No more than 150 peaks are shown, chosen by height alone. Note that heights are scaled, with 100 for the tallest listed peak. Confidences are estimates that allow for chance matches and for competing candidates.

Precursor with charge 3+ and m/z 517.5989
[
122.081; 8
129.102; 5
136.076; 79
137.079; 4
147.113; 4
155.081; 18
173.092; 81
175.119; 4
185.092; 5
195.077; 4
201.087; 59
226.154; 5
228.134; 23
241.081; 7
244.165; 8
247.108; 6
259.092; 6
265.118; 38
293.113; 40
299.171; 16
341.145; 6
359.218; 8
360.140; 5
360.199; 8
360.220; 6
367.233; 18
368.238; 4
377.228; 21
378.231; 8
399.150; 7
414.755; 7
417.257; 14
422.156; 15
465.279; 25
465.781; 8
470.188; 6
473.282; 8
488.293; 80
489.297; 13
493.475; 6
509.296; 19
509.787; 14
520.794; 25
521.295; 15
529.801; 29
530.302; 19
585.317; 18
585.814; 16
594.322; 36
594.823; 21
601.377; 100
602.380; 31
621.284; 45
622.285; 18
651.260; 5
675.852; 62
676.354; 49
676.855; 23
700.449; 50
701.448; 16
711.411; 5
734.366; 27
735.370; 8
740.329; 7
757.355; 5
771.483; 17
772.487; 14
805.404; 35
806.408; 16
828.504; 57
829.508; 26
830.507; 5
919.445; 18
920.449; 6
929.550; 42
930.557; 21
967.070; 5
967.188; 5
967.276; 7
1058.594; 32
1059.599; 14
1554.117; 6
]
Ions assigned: 147.113 y1+, 417.257 y3+, 488.293 y4+, 601.377 y5+, 700.449 y6+, 771.483 y7+, 828.504 y8+, 414.755 y8++, 929.550 y9+, 465.279 y9++, 1058.594 y10+, 529.801 y10++, 594.322 y11++, 675.852 y12++, 201.087 b2+, 129.102 y1-H2O+, 520.794 y10-H2O++, 585.317 y11-H2O++, 173.092 a2+, 228.134 internal GAV, 241.081 internal EE-H2O, 259.092 internal EE, 265.118 internal EY-CO, 293.113 internal EY, 299.171 internal IAN, 360.140 internal EET, 422.156 internal EYE, 136.076 immonium Y, 137.079 immonium Y M+1, 465.781 y9++ M+1, 489.297 y4+ M+1, 521.295 y10-H2O++ M+1, 530.302 y10++ M+1, 585.814 y11-H2O++ M+1, 594.823 y11++ M+1, 602.380 y5+ M+1, 676.354 y12++ M+1, 676.855 y12++ M+2, 701.448 y6+ M+1, 772.487 y7+ M+1, 829.508 y8+ M+1, 830.507 y8+ M+2, 930.557 y9+ M+1, 1059.599 y10+ M+1
Likeliest peptide: AEYEETGAVIANRK (secure)
PTMs: none
Formula: C66H107N19O24
Precursor error: +0.8 ppm
Share of listed intensity explained: 75%
Cleavages seen: 11 of 13
Observed mass: 1549.775 Da

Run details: organism=Spironucleus salmonicida. Sample details: extract: native anti-HA co-immunoprecipitation eluate. The protease here was trypsin. MS used: Orbitrap Fusion Lumos.